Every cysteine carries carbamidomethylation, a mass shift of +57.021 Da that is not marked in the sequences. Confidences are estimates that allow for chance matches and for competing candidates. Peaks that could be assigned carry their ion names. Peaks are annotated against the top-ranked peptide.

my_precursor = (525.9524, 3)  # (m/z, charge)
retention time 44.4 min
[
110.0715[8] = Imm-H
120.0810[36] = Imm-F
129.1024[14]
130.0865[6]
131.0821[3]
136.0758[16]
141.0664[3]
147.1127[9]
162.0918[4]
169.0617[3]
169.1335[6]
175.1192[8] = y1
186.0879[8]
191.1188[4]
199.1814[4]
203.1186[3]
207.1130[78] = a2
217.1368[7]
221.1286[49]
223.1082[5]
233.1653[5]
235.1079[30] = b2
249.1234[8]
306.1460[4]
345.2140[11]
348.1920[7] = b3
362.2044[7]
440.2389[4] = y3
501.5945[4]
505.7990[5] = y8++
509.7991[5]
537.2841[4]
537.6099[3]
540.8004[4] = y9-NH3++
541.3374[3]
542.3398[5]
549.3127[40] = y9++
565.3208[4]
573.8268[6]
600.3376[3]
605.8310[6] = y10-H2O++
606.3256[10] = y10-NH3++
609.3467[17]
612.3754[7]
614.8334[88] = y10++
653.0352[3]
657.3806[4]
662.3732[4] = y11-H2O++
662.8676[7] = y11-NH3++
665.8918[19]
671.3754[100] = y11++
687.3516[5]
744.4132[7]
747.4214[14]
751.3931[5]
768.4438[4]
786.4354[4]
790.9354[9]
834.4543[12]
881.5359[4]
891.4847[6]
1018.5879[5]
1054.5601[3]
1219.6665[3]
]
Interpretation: SFIMSSTLIRHQR
P(correct): 0.99
Also possible: none in contention
Modifications: none
Calculated monoisotopic mass: 1574.8351 Da
Explained intensity: 56%
Cleavages seen: 6 of 12
Taxon: Homo sapiens
Order not shown by the fragments: S1-F2, S6-R10, H11-Q12
Probably mixed in: TFANSSYLAQHIRIHSGAK (4+), giving y1 147.1127, b2 249.1234, y4 362.2044, y7 768.4438, y8 881.5359, y9 1018.5879

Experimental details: Sample species: Homo sapiens. Sample details: strain: U2OS; treatment: untreated; time: 0 h; extract: His10-SUMO-2 conjugate purification (denaturing). The protease used was trypsin. Fragmentation used: HCD.